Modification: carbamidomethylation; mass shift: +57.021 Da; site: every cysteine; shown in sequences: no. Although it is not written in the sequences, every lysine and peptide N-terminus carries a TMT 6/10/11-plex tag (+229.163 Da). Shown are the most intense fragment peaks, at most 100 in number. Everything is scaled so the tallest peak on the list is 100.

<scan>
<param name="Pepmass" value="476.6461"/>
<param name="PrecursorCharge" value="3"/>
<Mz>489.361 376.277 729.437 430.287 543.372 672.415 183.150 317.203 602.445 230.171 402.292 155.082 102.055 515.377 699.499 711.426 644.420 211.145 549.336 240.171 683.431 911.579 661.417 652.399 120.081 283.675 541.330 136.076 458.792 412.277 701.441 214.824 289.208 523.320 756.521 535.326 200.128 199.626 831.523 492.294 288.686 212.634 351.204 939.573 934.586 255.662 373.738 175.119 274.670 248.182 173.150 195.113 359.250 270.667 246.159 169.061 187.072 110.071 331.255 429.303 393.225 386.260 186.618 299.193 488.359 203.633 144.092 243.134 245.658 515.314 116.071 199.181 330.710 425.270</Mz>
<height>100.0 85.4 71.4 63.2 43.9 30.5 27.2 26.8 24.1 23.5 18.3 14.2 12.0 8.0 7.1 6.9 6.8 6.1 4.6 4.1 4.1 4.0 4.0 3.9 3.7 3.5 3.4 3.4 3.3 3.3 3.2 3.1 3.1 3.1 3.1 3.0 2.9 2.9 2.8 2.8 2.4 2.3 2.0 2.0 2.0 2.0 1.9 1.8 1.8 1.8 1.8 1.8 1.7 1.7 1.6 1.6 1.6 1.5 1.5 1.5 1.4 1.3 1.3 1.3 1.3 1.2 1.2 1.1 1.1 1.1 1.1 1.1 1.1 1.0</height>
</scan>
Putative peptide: SIIEGPIIK
Confidence: 0.99
Close rivals: -
Modified residues: only the fixed ones
Chemical formula: C61[13C]8H120N12[15N]2O17
Calculated mass: 1426.9165 Da
Mass error: -0.0 ppm
Intensity explained: 85%
Cleavages seen: 8 of 8
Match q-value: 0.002
Protein: Structural maintenance of chromosomes flexible hinge domain-containing protein 1 (SMCHD1, A6NHR9)
Position in protein: 1350-1358
Observed mass: 1426.916 Da
Order taken from the database: none
Peak assignments:
* 376.277 = y1
* 489.361 = y2
* 602.445 = y3
* 699.499 = y4
* 756.521 = y5
* 317.203 = b1
* 430.287 = b2
* 543.372 = b3
* 672.415 = b4
* 729.437 = b5
* 939.573 = b7
* 359.250 = y1-17
* 412.277 = b2-18
* 711.426 = b5-18
* 289.208 = a1
* 402.292 = a2
* 515.377 = a3
* 644.420 = a4
* 701.441 = a5
* 911.579 = a7
* 155.082 = internal GP
* 169.061 = internal EG-18
* 183.150 = internal PI-28
* 187.072 = internal EG
* 211.145 = internal PI
* 243.134 = internal IE
* 102.055 = imm(E)
* 230.171 = cleaved tag

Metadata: The specimen is from Homo sapiens. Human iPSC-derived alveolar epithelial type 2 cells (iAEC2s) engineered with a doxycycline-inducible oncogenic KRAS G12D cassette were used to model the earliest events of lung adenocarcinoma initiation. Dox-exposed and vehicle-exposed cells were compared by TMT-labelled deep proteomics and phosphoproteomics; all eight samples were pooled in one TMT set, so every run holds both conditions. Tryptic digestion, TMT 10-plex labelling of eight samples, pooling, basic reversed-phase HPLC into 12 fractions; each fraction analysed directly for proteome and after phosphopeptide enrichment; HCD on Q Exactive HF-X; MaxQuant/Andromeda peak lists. Sample conditions: strain: iPSC line with NKX2-1 GFP and SFTPC tdTomato reporters; material: iPSC-derived alveolar epithelial type 2 cells; genotype: doxycycline-inducible KRAS G12D in AAVS1; extract: whole proteome; tmt mix: doxycycline vs vehicle. Protease for the digest: trypsin. Mass spectrometer used: Q Exactive HF-X. Multiply charged fragments may be listed at their singly charged m/z, since the data were charge-deconvoluted.